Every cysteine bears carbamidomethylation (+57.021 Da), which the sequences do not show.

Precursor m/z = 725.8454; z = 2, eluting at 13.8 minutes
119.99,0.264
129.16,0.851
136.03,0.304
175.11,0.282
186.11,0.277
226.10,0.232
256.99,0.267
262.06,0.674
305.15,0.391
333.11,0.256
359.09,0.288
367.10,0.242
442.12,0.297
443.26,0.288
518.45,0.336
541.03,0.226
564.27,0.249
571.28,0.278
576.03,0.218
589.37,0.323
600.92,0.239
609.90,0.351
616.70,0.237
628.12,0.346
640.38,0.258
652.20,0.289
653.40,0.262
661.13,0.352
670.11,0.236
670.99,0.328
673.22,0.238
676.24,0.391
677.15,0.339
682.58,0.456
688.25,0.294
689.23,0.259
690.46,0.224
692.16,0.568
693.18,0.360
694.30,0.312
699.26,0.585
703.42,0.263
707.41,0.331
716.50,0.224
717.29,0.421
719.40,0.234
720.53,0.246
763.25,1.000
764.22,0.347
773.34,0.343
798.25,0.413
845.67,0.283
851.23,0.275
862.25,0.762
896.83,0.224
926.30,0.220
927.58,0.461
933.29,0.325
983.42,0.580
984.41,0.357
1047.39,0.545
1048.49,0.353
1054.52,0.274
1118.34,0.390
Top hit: FGGAAGGAVAGAGM[Oxidation]GQR
ID confidence: very strong, 99%
Modified residues: oxidation on M14
Theoretical neutral mass: 1449.6783 Da
Error: -1.4 ppm
Matched intensity: 35%
Backbone bonds with an ion: 10 of 16
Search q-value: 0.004
Observed mass: 1449.676 Da
Order not shown by the fragments: G11-A12, G13-Q16
Annotation:
- 175.11: y_1
- 262.06: b_3
- 333.11: b_4
- 564.27: y_5
- 571.28: b_8-H2O
- 589.37: b_8
- 652.20: y_16++
- 670.11: b_9-H2O
- 688.25: b_9
- 692.16: y_7
- 763.25: y_8
- 764.22: y_8 iso1
- 798.25: b_11-H2O
- 862.25: y_9
- 926.30: b_13-H2O
- 933.29: y_10
- 1047.39: y_12
- 1048.49: y_12 iso1
- 1118.34: y_13

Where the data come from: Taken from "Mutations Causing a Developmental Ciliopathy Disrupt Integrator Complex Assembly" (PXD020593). Species listed for the study: Drosophila melanogaster and Homo sapiens. The study identifies INTS13 germline variants in families with an oral-facial-digital ciliopathy and tests how they affect Integrator complex assembly. These runs are affinity pull-downs from nuclear extracts of S2 cells expressing tagged wild-type INTS13, the two patient-derived INTS13 variants, or INTS15, compared with control pull-downs, to identify co-purifying Integrator subunits. Experimental condition: strain: S2. Proteolytic enzyme: trypsin. Note that the instrument was Orbitrap Fusion. Fragment m/z values are accurate only to about 0.5.